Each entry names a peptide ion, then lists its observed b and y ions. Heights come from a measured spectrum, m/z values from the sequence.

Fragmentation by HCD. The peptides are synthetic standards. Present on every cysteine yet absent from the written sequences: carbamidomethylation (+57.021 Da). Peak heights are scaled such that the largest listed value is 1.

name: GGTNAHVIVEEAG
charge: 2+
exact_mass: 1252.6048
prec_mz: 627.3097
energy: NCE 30
peak_mz: [147.076, 216.098, 276.119, 375.698, 401.178, 405.162, 425.233, 489.754, 504.230, 538.237, 554.275, 589.794, 637.305, 750.389, 849.458, 978.500, 1107.543]
abundance: [0.920, 0.030, 0.130, 0.070, 0.020, 0.070, 0.090, 0.300, 0.040, 0.270, 0.200, 0.040, 0.800, 1.000, 0.980, 0.960, 0.710]
ann: ["y2", "b3", "y3", "b8(2+)", "b5", "y4", "b9(2+)", "b10(2+)", "y5", "b6", "b11(2+)", "b12(2+)", "b7", "b8", "b9", "b10", "b11"]

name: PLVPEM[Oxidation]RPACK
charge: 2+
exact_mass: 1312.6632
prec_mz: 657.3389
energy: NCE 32
peak_mz: [147.113, 211.144, 307.143, 310.213, 475.233, 502.736, 552.270, 631.334, 778.370, 907.412, 1004.465, 1103.534, 1216.618]
abundance: [0.020, 1.000, 0.010, 0.210, 0.020, 0.240, 0.120, 0.010, 0.040, 0.020, 0.560, 0.060, 0.010]
ann: ["y1", "b2", "y2", "b3", "y4", "y8(2+)", "y9(2+)", "y5", "y6", "y7", "y8", "y9", "y10"]

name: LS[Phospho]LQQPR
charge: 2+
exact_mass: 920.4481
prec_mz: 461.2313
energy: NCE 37
peak_mz: [175.119, 264.648, 272.172, 281.090, 400.230, 528.289, 641.373, 808.371]
abundance: [0.370, 0.010, 0.880, 0.060, 0.620, 1.000, 0.450, 0.040]
ann: ["y1", "y4(2+)", "y2", "b2", "y3", "y4", "y5", "y6"]

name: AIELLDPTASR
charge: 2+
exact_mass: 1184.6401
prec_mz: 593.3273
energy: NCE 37
peak_mz: [175.119, 185.128, 262.151, 266.148, 314.171, 333.188, 427.255, 434.236, 531.289, 646.315, 759.400, 872.484, 1001.526]
abundance: [0.040, 0.270, 0.010, 0.030, 0.190, 0.010, 0.040, 0.020, 1.000, 0.160, 0.140, 0.110, 0.130]
ann: ["y1", "b2", "y2", "y5(2+)", "b3", "y3", "b4", "y4", "y5", "y6", "y7", "y8", "y9"]

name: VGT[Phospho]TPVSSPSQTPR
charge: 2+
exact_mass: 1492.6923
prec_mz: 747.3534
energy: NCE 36
peak_mz: [157.097, 175.119, 272.172, 338.111, 373.219, 528.278, 578.801, 588.310, 685.363, 772.395, 859.427, 958.495, 1055.548, 1156.596]
abundance: [0.110, 0.030, 0.100, 0.030, 0.040, 0.070, 0.010, 0.030, 0.360, 0.240, 0.570, 0.200, 1.000, 0.050]
ann: ["b2", "y1", "y2", "b3", "y3", "y10(2+)", "y11(2+)", "y5", "y6", "y7", "y8", "y9", "y10", "y11"]

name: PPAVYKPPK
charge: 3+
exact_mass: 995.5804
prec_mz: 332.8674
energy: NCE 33
peak_mz: [147.113, 171.113, 195.113, 244.166, 266.150, 328.692, 341.218, 365.218, 366.226, 377.218, 469.313, 528.282, 632.377, 656.377, 731.445, 802.482]
abundance: [0.140, 0.070, 0.110, 0.610, 0.250, 0.040, 1.000, 0.310, 0.060, 0.040, 0.060, 0.050, 0.030, 0.060, 0.040, 0.050]
ann: ["y1", "y3(2+)", "b2", "y2", "b3", "b6(2+)", "y3", "b4", "y6(2+)", "b7(2+)", "y4", "b5", "y5", "b6", "y6", "y7"]

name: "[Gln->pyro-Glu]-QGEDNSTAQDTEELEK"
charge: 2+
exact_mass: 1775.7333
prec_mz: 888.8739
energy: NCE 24
peak_mz: [147.113, 276.155, 298.103, 389.239, 413.130, 518.282, 527.173, 614.205, 647.325, 748.372, 863.399, 991.458, 1062.495, 1130.423, 1163.543, 1250.575]
abundance: [0.230, 0.270, 0.120, 0.230, 0.180, 0.210, 0.550, 0.520, 0.150, 0.210, 0.590, 0.720, 1.000, 0.070, 0.630, 0.380]
ann: ["y1", "y2", "b3", "y3", "b4", "y4", "b5", "b6", "y5", "y6", "y7", "y8", "y9", "b11", "y10", "y11"]

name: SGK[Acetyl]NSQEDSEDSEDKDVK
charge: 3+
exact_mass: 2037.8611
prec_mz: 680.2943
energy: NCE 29
peak_mz: [145.061, 147.113, 246.181, 315.166, 410.706, 429.209, 576.257, 633.770, 698.292, 762.321, 805.837, 862.858, 897.351, 935.432, 947.911, 1266.533, 1395.576]
abundance: [0.090, 0.320, 0.920, 1.000, 0.130, 0.080, 0.080, 0.110, 0.150, 0.150, 0.570, 0.970, 0.130, 0.110, 0.120, 0.130, 0.100]
ann: ["b2", "y1", "y2", "b3", "y7(2+)", "b4", "y10(2+)", "y11(2+)", "y12(2+)", "y13(2+)", "y14(2+)", "y15(2+)", "b16(2+)", "y8", "y16(2+)", "y11", "y12"]

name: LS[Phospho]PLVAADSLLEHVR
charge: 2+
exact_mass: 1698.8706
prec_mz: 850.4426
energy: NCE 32
peak_mz: [175.119, 274.187, 411.246, 491.227, 540.289, 605.333, 653.373, 710.401, 853.489, 968.516, 1039.553, 1110.590, 1209.659, 1322.743]
abundance: [0.070, 0.040, 0.080, 0.050, 0.080, 0.090, 0.110, 0.200, 0.170, 0.230, 0.400, 1.000, 0.300, 0.060]
ann: ["y1", "y2", "y3", "b4", "y4", "y11(2+)", "y5", "y13(2+)", "y7", "y8", "y9", "y10", "y11", "y12"]

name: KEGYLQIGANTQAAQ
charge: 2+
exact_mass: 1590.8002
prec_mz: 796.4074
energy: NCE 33
peak_mz: [147.076, 218.114, 258.145, 289.151, 315.166, 417.209, 478.230, 480.761, 518.257, 537.783, 588.306, 591.314, 652.336, 687.854, 719.372, 723.373, 832.456, 873.442, 889.478, 960.515, 1074.558, 1175.605, 1303.664, 1374.701, 1445.738]
abundance: [1.000, 0.520, 0.070, 0.100, 0.030, 0.070, 0.090, 0.010, 0.020, 0.030, 0.260, 0.180, 0.050, 0.150, 0.270, 0.030, 0.350, 0.030, 0.090, 0.170, 0.110, 0.060, 0.060, 0.050, 0.020]
ann: ["y1", "y2", "b2", "y3", "b3", "y4", "b4", "b9(2+)", "y5", "b10(2+)", "b11(2+)", "b5", "b12(2+)", "b13(2+)", "b6", "b14(2+)", "b7", "y9", "b8", "b9", "b10", "b11", "b12", "b13", "b14"]